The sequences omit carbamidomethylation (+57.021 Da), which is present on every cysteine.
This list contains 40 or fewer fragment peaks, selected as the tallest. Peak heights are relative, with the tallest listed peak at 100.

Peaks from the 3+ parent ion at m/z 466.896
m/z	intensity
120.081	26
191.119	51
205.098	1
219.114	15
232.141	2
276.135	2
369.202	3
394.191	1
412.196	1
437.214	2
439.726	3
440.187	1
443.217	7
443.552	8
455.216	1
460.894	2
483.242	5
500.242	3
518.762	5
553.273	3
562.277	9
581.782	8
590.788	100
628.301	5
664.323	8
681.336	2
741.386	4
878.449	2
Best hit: AFGSASHLQMHGR (prob. 99%)
Mods: none; Theoretical neutral mass: 1397.6623 Da; Bonds covered: 11 of 12; Species: Homo sapiens; Measured neutral mass: 1397.666 Da; Order not shown by the fragments: G12-R13
Fragment matches: {"imm F": 120.081, "a2": 191.119, "internal FG": 205.098, "b2": 219.114, "y2": 232.141, "b3": 276.135, "y3": 369.202, "y7²⁺": 439.726, "y12³⁺": 443.217, "y12³⁺ 13C": 443.552, "p-H2O³⁺": 460.894, "y8²⁺": 483.242, "y4": 500.242, "y9²⁺": 518.762, "y10-H2O²⁺": 553.273, "y10²⁺": 562.277, "y11-H2O²⁺": 581.782, "y11²⁺": 590.788, "y5": 628.301, "y12²⁺": 664.323, "y6": 741.386, "y7": 878.449}

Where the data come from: Source species: Homo sapiens. Digest: trypsin. Precursor fragmentation: HCD.